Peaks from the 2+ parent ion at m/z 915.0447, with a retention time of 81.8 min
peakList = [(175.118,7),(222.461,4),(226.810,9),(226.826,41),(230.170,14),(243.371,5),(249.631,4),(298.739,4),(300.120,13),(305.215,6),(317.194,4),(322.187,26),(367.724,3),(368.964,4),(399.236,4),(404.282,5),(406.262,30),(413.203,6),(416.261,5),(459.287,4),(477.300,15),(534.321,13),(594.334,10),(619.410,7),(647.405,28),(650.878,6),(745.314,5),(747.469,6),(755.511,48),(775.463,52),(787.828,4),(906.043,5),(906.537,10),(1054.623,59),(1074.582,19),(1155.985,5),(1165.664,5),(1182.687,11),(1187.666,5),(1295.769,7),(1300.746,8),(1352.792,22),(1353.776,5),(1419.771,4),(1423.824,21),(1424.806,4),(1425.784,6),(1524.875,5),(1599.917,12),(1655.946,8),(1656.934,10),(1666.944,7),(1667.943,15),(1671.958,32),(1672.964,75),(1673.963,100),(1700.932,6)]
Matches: {"[+304.2071]-TAGLQPSDLIIVAAR": "99%"}
Backbone bonds with an ion: 11 of 14
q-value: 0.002
Observed mass: 1828.075 Da
Stretches of unproven order: P6-D8
Assignments:
  175.118 y1
  300.120 internal-PSD
  305.215 whole tag
  317.194 y3
  399.236 y4-NH3
  406.262 b1
  413.203 internal-PSDL
  416.261 y4
  459.287 b2-H2O
  477.300 b2
  534.321 b3
  619.410 a4
  647.405 b4
  747.469 a5
  755.511 y7
  775.463 b5
  906.043 parent-H2O(2+)
  906.537 parent-NH3(2+)
  1054.623 y10
  1074.582 b8
  1165.664 y11-NH3
  1182.687 y11
  1187.666 b9
  1295.769 y12
  1300.746 b10
  1352.792 y13
  1423.824 y14

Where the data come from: The digestion used trypsin. The mass spectrometer used for acquisition was Orbitrap Fusion Lumos.